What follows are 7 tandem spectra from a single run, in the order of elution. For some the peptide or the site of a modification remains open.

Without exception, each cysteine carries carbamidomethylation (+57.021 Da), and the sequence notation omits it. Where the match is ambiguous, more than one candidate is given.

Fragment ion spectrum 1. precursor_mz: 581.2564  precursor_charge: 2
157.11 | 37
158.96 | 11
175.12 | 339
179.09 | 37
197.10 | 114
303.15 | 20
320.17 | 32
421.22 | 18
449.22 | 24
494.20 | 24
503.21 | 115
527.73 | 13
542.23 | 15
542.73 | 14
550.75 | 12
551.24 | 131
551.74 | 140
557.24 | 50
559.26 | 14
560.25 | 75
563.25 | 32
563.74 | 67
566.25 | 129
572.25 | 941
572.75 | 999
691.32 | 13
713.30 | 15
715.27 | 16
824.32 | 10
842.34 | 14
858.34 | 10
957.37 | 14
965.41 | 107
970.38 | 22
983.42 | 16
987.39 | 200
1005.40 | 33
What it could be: not identified

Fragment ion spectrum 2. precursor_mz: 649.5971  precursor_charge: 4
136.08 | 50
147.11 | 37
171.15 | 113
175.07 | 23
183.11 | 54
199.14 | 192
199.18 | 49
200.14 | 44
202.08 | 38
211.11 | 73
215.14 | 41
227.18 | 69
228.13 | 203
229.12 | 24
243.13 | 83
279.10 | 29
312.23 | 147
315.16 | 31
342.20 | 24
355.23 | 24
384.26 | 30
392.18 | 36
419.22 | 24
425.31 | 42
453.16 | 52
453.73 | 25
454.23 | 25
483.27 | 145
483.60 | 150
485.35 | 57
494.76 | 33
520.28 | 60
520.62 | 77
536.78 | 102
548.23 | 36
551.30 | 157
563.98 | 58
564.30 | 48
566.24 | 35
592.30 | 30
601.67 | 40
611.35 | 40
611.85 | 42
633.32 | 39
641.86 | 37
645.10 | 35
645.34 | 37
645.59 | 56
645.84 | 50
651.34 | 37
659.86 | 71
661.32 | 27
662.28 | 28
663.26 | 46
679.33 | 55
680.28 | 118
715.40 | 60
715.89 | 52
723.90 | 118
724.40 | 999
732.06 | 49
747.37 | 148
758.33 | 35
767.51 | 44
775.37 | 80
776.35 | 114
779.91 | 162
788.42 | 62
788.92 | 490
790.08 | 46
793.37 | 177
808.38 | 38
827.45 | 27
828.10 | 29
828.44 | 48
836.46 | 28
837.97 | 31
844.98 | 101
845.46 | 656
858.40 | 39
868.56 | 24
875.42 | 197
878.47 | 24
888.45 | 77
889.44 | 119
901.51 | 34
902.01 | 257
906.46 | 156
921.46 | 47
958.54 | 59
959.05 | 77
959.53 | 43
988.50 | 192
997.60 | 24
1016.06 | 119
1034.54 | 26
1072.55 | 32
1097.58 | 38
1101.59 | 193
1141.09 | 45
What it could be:
- LNSSYDLLIEPQ[Deamidated]SHETPGKPLKK	probable, 95%
Elemental formula: C116H187N29O38
Monoisotopic mass: 2594.3592 Da
Order taken from the database: P11-Q12, S13-H14, P17-K19, P20-K22
Annotation: 136.08 is imm Y, 147.11 is y(1), 175.07 is int SS, 199.18 is int LL-CO, 200.14 is a(2), 202.08 is int NS, 211.11 is b(2)-NH3, 215.14 is int IE-CO, 227.18 is int LL, 228.13 is b(2), 229.12 is int DL, 243.13 is int IE, 279.10 is int YD, 315.16 is b(3), 342.20 is int DLL, 384.26 is y(7) 2+, 392.18 is int YDL, 453.16 is int SSYD, 483.27 is y(13) 3+, 483.60 is y(13) 3+ iso1, 485.35 is y(4), 548.23 is b(5)-NH3, 563.98 is y(15) 3+, 601.67 is y(16) 3+, 611.35 is y(11) 2+, 611.85 is y(11) 2+ iso1, 645.10 is precursor-H2O 4+, 645.34 is precursor-NH3 4+, 645.59 is precursor-NH3 4+ iso1, 645.84 is precursor-NH3 4+ iso2, 662.28 is b(6)-H2O, 663.26 is b(6)-NH3, 680.28 is b(6), 715.40 is y(13)-H2O 2+, 715.89 is y(13)-NH3 2+, 724.40 is y(13) 2+, 732.06 is y(19) 3+, 767.51 is y(7), 775.37 is b(7)-H2O, 776.35 is b(7)-NH3, 779.91 is y(14)-H2O 2+, 788.92 is y(14) 2+, 790.08 is y(21) 3+, 793.37 is b(7), 828.10 is y(22) 3+, 828.44 is y(22) 3+ iso1, 836.46 is y(15)-H2O 2+, 845.46 is y(15) 2+, 868.56 is y(8), 878.47 is a(8), 888.45 is b(8)-H2O, 889.44 is b(8)-NH3, 902.01 is y(16) 2+, 906.46 is b(8), 958.54 is y(17) 2+, 959.05 is y(17) 2+ iso1, 997.60 is y(9), 1016.06 is y(18) 2+, 1097.58 is y(19) 2+, 1141.09 is y(20) 2+

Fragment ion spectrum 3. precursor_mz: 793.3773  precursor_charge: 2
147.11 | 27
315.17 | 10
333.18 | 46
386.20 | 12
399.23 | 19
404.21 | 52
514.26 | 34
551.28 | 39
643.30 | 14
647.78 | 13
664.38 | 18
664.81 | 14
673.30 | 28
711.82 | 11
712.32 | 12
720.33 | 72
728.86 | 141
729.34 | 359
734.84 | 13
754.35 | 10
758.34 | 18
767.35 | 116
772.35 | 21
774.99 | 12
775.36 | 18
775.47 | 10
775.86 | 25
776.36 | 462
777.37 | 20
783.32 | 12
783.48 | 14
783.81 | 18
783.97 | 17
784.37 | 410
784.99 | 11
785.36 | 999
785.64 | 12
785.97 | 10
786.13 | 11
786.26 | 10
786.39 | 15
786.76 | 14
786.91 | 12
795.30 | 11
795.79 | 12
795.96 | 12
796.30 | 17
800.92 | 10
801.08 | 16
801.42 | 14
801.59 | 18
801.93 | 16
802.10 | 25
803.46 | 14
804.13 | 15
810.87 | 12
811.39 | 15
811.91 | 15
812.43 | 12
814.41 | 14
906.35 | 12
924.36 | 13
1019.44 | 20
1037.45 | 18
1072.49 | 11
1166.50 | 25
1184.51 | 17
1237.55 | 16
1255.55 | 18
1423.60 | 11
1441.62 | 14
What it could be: no reliable match

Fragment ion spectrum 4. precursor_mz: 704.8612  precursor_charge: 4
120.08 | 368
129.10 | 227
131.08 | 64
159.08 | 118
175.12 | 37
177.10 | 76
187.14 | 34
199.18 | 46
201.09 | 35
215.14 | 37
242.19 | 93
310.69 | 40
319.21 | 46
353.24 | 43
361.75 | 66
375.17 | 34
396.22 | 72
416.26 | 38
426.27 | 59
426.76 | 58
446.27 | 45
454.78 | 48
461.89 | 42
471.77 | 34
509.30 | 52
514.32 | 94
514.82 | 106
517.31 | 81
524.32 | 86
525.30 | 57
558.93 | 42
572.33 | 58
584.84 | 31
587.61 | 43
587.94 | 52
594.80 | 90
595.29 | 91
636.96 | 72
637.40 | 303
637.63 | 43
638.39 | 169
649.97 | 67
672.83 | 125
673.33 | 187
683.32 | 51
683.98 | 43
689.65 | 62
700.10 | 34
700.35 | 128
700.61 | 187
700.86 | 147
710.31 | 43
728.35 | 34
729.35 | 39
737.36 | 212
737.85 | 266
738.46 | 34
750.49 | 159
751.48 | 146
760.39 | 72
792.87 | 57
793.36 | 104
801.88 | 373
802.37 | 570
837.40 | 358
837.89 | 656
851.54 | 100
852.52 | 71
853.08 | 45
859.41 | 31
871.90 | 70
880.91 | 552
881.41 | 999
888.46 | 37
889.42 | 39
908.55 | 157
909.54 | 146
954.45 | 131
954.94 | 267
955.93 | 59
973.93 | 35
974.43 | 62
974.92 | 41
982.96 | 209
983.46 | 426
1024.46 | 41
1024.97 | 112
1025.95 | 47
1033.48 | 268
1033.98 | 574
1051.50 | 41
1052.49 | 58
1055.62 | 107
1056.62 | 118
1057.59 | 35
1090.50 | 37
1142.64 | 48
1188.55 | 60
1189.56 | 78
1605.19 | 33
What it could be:
- LKGPQLITGFSAEEGVHYQ[Deamidated]NETIQR	likely, 65%
- LKGPQLITGFSAEEGVHYQNETIQR with an M+1 precursor	unlikely, 20%
Either deamidation, or the instrument picked a heavier isotope.
Annotation, assuming the first: 120.08 is imm F, 131.08 is int TG-CO, 159.08 is int TG, 175.12 is y(1), 187.14 is int IT-CO, 201.09 is int AE, 215.14 is int IT, 242.19 is b(2), 310.69 is b(6)-NH3 2+, 319.21 is b(6) 2+, 396.22 is int GPQL, 416.26 is y(3), 426.27 is b(8) 2+, 446.27 is b(9)-NH3 2+, 454.78 is b(9) 2+, 517.31 is y(4), 524.32 is b(5), 558.93 is y(14) 3+, 587.94 is y(15) 3+, 595.29 is y(9) 2+, 636.96 is y(16) 3+, 637.40 is b(6), 673.33 is y(11) 2+, 689.65 is y(18) 3+, 700.35 is precursor-H2O 4+, 700.61 is precursor-NH3 4+, 700.86 is precursor-NH3 4+ iso1, 729.35 is y(12)-NH3 2+, 737.85 is y(12) 2+, 750.49 is b(7), 760.39 is y(6), 793.36 is y(13)-H2O 2+, 802.37 is y(13) 2+, 837.89 is y(14) 2+, 851.54 is b(8), 881.41 is y(15) 2+, 889.42 is y(7), 908.55 is b(9), 954.94 is y(16) 2+, 974.43 is y(17)-H2O 2+, 974.92 is y(17)-NH3 2+, 983.46 is y(17) 2+, 1024.97 is y(18)-H2O 2+, 1033.98 is y(18) 2+, 1052.49 is y(8), 1055.62 is b(10), 1056.62 is b(10) iso1, 1090.50 is y(19) 2+, 1142.64 is b(11), 1189.56 is y(9)

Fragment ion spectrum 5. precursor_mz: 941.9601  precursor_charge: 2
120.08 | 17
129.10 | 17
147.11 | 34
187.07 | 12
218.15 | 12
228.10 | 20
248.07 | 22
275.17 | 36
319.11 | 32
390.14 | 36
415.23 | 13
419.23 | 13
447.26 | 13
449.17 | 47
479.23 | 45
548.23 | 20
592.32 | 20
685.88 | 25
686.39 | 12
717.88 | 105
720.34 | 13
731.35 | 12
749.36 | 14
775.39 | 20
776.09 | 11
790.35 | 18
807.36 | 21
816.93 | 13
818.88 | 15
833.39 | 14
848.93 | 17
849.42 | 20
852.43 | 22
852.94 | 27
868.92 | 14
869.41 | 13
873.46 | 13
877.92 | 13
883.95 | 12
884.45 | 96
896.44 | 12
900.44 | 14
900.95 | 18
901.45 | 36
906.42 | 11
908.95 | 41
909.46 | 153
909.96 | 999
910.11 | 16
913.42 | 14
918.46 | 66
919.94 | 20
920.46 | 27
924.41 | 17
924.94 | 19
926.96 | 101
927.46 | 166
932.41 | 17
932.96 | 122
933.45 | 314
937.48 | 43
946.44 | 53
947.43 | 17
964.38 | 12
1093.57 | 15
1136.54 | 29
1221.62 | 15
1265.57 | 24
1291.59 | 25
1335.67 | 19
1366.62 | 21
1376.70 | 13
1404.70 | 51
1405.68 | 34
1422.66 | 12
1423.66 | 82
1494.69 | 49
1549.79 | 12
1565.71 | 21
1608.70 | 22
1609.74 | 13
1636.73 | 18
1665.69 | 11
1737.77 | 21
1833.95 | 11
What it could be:
- DAFDVNQRPTFLGM[Oxidation]GAK	confident, 99%
Elemental formula: C82H127N23O26S
Monoisotopic mass: 1881.9043 Da
Order taken from the database: N6-Q7, P9-F11
Annotation: 120.08 is imm F, 129.10 is y(1)-H2O, 147.11 is y(1), 187.07 is b(2), 218.15 is y(2), 275.17 is y(3), 415.23 is y(5)-CH4SO, 419.23 is int TFLG, 449.17 is b(4), 479.23 is y(5), 548.23 is b(5), 592.32 is y(6), 685.88 is y(13)-CH4SO 2+, 717.88 is y(13) 2+, 731.35 is b(13) 2+, 775.39 is y(14) 2+, 790.35 is b(7), 816.93 is y(15)-CH4SO 2+, 833.39 is b(15) 2+, 848.93 is y(15) 2+, 849.42 is y(15) 2+ iso1, 868.92 is b(16) 2+, 884.45 is y(16) 2+, 909.96 is precursor-CH4SO 2+, 920.46 is y(9)-NH3, 932.96 is precursor-H2O 2+, 933.45 is precursor-NH3 2+, 937.48 is y(9), 946.44 is b(8), 1093.57 is y(10), 1291.59 is b(11), 1335.67 is y(12), 1376.70 is a(12), 1404.70 is b(12), 1549.79 is y(14)

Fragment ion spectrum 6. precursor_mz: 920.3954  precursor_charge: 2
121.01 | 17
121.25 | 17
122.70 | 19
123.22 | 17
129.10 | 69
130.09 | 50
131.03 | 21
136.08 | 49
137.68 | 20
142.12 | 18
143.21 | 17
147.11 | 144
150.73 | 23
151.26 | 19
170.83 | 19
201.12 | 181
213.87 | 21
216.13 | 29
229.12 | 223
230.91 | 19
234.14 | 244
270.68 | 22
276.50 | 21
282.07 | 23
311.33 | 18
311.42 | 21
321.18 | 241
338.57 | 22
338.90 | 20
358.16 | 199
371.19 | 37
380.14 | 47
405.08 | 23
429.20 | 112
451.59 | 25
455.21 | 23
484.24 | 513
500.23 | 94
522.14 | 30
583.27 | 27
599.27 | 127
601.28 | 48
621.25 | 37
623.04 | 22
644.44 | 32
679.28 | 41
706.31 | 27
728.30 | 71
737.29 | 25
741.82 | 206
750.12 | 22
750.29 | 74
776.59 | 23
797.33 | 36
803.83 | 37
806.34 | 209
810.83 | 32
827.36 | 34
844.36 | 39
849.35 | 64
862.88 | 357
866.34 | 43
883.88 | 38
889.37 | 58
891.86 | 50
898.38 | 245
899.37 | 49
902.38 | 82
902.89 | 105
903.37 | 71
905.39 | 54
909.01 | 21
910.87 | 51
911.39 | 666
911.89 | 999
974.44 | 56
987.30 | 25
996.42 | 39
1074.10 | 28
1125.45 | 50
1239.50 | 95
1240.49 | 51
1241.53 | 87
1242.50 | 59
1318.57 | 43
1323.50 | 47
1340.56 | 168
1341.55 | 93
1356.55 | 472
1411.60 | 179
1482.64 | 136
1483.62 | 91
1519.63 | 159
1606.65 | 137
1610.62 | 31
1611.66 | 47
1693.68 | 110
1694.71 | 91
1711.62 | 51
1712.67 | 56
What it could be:
- DLEAATNEFVEDYSSK + a sodium ion in place of a proton (+21.982 Da) (site open)	probable, 90%
Annotation: 129.10 is y(1)-H2O, 130.09 is y(1)-NH3, 136.08 is imm Y, 147.11 is y(1), 201.12 is a(2), 216.13 is y(2)-H2O, 229.12 is b(2), 234.14 is y(2), 321.18 is y(3), 358.16 is b(3), 429.20 is b(4), 484.24 is y(4), 500.23 is b(5), 583.27 is b(6)-H2O, 599.27 is y(5), 601.28 is b(6), 706.31 is y(12) 2+, 741.82 is y(13) 2+, 750.29 is y(6), 797.33 is y(14)-H2O 2+, 806.34 is y(14) 2+, 844.36 is b(8), 849.35 is y(7), 862.88 is y(15) 2+, 911.39 is precursor-H2O 2+, 911.89 is precursor-NH3 2+, 996.42 is y(8), 1125.45 is y(9), 1239.50 is y(10), 1241.53 is b(11), 1340.56 is y(11), 1356.55 is b(12), 1411.60 is y(12), 1482.64 is y(13), 1519.63 is b(13), 1606.65 is b(14), 1611.66 is y(14), 1693.68 is b(15)

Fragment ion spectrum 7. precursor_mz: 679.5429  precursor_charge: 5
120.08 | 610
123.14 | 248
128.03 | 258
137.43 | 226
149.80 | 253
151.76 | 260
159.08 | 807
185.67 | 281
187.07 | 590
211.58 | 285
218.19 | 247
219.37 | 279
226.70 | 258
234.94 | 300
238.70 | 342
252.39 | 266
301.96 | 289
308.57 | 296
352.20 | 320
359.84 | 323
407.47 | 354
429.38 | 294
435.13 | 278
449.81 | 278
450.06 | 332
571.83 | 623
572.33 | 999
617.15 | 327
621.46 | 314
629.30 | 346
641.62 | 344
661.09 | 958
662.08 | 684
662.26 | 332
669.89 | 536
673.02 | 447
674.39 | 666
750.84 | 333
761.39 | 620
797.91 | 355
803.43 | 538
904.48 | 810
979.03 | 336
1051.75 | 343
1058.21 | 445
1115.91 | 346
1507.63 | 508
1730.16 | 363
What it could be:
- DAFDVNQRPTFLGMGAKPVDSELTELDIWK with an M+1 precursor	possible, 60%
Annotation: 120.08 is imm F, 159.08 is a(2), 187.07 is b(2), 674.39 is y(5), 803.43 is y(6), 904.48 is y(7)

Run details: Biological source: Schizosaccharomyces pombe. Protease used: trypsin. Acquisition details: instrument LTQ Orbitrap Elite, fragmentation HCD.